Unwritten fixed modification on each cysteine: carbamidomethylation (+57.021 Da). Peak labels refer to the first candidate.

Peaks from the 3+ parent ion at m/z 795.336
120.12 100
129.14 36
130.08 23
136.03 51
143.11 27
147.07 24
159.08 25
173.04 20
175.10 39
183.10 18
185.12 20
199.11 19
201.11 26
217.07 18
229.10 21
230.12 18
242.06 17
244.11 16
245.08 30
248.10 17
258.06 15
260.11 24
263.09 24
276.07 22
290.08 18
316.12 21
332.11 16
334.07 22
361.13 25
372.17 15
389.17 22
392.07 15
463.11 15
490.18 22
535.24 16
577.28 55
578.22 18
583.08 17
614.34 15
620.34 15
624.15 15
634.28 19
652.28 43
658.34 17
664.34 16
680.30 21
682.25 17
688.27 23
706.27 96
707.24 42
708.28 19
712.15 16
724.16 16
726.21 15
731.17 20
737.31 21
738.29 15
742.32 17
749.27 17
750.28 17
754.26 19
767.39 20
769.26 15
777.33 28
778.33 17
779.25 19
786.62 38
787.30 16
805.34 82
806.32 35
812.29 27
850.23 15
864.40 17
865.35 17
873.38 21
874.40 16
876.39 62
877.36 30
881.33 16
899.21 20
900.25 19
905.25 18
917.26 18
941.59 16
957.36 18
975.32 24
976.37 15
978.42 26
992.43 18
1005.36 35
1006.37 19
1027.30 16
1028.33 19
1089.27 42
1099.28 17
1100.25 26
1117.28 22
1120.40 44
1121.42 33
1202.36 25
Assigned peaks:
147.07,y1 +K
260.11,y2 +L
361.13,y3 +T
490.18,y4 +E
577.28,y5 +S
706.27,y6 +E
805.34,y7 +V
876.39,y8 +A
1005.36,y9 +E
1120.40,y10 +D
634.28,y11²⁺ +F
173.04,b2 +GD
583.08,b5 +SYC
754.26,b7 +GN
917.26,b8 +Y
1117.28,b10 +EA
688.27,y6-H2O
787.30,y7-H2O
899.21,b8-H2O
1099.28,b10-H2O
242.06,y2-H2O or b3-H2O
120.12,immonium F
136.03,immonium Y
578.22,y5 isotope
707.24,y6 isotope
806.32,y7 isotope
877.36,y8 isotope
1006.37,y9 isotope
1121.42,y10 isotope
Interpretation: GDSYCGNYEAFDEAVESETLK [0.98]
PTMs: only the fixed ones
Formula: C101H146N24O41S
Calculated monoisotopic mass: 2382.9798 Da
Intensity explained: 41%
Bond coverage: 15 of 20
Taxon: Exaiptasia diaphana
Measured neutral mass: 2382.986 Da
Order not fixed by the main ion series: G1-D2, S3-C5, G6-N7, E9-A10

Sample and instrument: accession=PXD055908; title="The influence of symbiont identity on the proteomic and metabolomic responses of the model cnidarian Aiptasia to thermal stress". Taxonomy: Exaiptasia diaphana. Host fraction separated from symbionts by centrifugation, freeze-dried; proteins from metabolite-extraction pellet by filter-aided prep (SDC, reduction, alkylation, trypsin), C18 desalting; nanoLC C18 gradient, Orbitrap Fusion Lumos DDA top-20 HCD, ion-trap MS2. Recorded for this sample: material: host tissue fraction (symbionts removed). The proteins had been digested by trypsin. MS instrument: Orbitrap Fusion Lumos | fragmentation: HCD. Expect fragment mass errors of up to 0.5 m/z.